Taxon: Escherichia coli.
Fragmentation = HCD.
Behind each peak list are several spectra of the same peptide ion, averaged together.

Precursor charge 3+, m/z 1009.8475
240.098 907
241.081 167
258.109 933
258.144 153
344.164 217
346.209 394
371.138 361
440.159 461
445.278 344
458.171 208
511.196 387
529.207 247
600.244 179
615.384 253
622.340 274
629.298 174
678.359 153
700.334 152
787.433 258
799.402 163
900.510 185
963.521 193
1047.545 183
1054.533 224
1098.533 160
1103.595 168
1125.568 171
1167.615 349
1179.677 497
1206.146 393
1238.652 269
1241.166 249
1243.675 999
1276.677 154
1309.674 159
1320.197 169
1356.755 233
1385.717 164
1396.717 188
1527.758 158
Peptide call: EQMSAAGFTLAGADHAIIPVM(ox)LGDAVVAQK, fairly high, 90%
Formula: C132H215N35O42S2; Monoisotopic mass: 3026.5205 Da; From protein: 2-amino-3-ketobutyrate coenzyme A ligase (kbl, P0AB77); Protein's organism: Escherichia coli
Fragment ions: y3 at 346.209, y4 at 445.278, y6 at 615.384, y8 at 787.433, y9 at 900.510, y10 at 1047.545, y12 at 1243.675, y12 2+ at 622.340, y13 at 1356.755, y22 2+ at 1103.595, y25 2+ at 1241.166, y26 2+ at 1276.677, y27 2+ at 1320.197, y28 2+ at 1385.717, b2 at 258.109, y2-NH3 at 258.144, y12-CH4SO at 1179.677, b2-H2O at 240.098, b2-NH3 at 241.081, b3-H2O at 371.138, b4-H2O at 458.171, b5-H2O at 529.207, b6-H2O at 600.244, PVM(ox) internal at 344.164, PVM(ox)LGD internal at 629.298